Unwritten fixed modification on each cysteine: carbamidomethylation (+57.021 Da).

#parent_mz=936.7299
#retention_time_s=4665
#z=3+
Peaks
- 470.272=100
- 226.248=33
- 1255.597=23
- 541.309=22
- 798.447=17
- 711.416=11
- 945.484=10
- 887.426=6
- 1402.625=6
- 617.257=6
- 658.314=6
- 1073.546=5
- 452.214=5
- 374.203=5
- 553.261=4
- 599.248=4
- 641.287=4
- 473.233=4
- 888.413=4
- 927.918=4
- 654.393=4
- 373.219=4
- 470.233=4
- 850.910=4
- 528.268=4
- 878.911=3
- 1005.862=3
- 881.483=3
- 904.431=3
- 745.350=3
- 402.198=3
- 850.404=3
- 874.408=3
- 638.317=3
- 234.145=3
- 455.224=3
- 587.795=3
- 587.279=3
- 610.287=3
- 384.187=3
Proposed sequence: GSSGIANASFS[+79.9663]DDEDTTQM[+15.9949]SGLAPPTR, 65% / GSSGIANASFSDDEDT[+79.9663]TQM[+15.9949]SGLAPPTR, 20% / GSSGIANASFSDDEDTT[+79.9663]QM[+15.9949]SGLAPPTR, 10% / GSSGIANAS[+79.9663]FSDDEDTTQM[+15.9949]SGLAPPTR, 5%
Positional isomers that this scan does not fully resolve.
Fragment assignments under the best match:
y(3)	373.219
a(5)	374.203
b(5)-H2O	384.187
b(5)	402.198
b(6)-H2O	455.224
y(4)	470.272
b(6)	473.233
y(10)-H2O(2+)	528.268
y(5)	541.309
b(7)	587.279
y(11)(2+)	587.795
y(12)(2+)	638.317
b(8)-NH3	641.287
y(6)	654.393
b(8)	658.314
y(7)	711.416
b(9)	745.350
y(8)	798.447
b(10)-H2O	874.408
y(9)-CH4SO	881.483
y(9)	945.484
y(10)	1073.546

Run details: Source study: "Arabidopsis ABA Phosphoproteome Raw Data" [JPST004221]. The material is from Arabidopsis thaliana. The sample: strain: Col-0; genotype: wild type; material: root; treatment: abscisic acid (ABA); dose: 50 µM; time: 0 min; extract: phosphopeptide enrichment (HAMMOC). The proteins underwent trypsin digestion. Fragmentation: HCD; instrument: Q Exactive.